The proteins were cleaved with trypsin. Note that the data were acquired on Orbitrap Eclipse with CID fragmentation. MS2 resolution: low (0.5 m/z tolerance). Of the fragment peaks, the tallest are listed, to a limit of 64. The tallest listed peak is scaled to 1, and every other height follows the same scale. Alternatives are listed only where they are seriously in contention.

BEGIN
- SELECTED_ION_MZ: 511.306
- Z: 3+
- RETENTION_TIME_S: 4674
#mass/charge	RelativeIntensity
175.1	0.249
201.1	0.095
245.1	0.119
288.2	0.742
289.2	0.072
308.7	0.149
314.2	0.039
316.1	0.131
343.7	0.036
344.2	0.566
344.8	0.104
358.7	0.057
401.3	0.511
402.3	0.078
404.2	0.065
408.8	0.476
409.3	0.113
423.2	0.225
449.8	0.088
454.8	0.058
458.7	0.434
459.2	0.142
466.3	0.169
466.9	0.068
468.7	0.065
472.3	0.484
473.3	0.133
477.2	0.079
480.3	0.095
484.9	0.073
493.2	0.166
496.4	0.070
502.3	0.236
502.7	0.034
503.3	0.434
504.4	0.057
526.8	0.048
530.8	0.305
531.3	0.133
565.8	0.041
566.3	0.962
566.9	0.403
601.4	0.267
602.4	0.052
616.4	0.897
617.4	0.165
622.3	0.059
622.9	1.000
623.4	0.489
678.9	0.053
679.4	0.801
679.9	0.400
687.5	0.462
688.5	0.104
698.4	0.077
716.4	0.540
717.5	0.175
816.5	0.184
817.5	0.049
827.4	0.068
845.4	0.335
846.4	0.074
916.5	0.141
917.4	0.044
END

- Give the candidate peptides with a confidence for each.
  (+304.21)-VVIAEDEALIR
Match confidence: secure, 99%
Close rivals: n/a

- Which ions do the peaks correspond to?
  m/z 175.1: y1
m/z 288.2: y2
m/z 401.3: y3
m/z 201.1: y3^2
m/z 472.3: y4
m/z 601.4: y5
m/z 716.4: y6
m/z 358.7: y6^2
m/z 845.4: y7
m/z 423.2: y7^2
m/z 916.5: y8
m/z 458.7: y8^2
m/z 404.2: b1
m/z 503.3: b2
m/z 616.4: b3
m/z 308.7: b3^2
m/z 687.5: b4
m/z 816.5: b5
m/z 408.8: b5^2
m/z 466.3: b6^2
m/z 530.8: b7^2
m/z 566.3: b8^2
m/z 622.9: b9^2
m/z 679.4: b10^2
m/z 827.4: y7-H2O
m/z 449.8: y8-H2O^2
m/z 402.3: y3 M+1
m/z 473.3: y4 M+1
m/z 504.4: b2 M+1
m/z 602.4: y5 M+1
m/z 617.4: b3 M+1
m/z 688.5: b4 M+1
m/z 717.5: y6 M+1
m/z 817.5: b5 M+1
m/z 846.4: y7 M+1
m/z 917.4: y8 M+1

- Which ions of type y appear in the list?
  y1, y2, y3, y4, y5, y6, y7 and y8.

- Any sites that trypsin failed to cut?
  No, none.

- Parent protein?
  Transcriptional regulatory protein PdtaR (KY5_1969c, A0A291Q683), residues 35 to 45; it is shared, with other genes numbering 1.